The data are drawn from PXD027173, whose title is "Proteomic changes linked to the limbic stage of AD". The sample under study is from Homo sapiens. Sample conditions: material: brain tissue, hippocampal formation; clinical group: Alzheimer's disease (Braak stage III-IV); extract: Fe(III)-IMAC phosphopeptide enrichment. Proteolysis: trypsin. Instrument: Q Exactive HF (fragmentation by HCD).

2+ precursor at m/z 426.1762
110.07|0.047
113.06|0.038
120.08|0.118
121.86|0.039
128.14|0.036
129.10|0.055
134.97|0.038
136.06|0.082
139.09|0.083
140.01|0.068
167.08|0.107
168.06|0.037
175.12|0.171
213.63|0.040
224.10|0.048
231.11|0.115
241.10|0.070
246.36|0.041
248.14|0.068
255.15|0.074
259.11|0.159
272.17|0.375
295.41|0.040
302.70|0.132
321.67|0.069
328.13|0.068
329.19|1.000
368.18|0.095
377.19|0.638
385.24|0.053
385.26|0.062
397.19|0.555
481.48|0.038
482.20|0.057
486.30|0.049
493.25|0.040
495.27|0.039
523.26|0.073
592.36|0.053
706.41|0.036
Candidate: (pyro)-QFS(ph)PGPR
Estimated confidence: 99%
Runners-up: n/a
Mods: cyclisation to pyroglutamate on the N-terminus and phosphorylation on S3; Explained intensity: 61%; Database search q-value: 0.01; Protein's organism: Homo sapiens
Peak assignments: y(3) 329.19 | prec-H3PO4++ 377.19 | y(2) 272.17 | y(1) 175.12 | b(2) 259.11 | imm(F) 120.08 | a(2) 231.11 | y(2)-NH3 255.15 | b(2)-H2O 241.10 | y(6)-H3PO4++ 321.67 | y(5)-H3PO4++ 248.14 | b(3)-H3PO4 328.13 | b(5)-H3PO4 482.20 | y(4)++ 213.63 | y(5)-H3PO4 495.27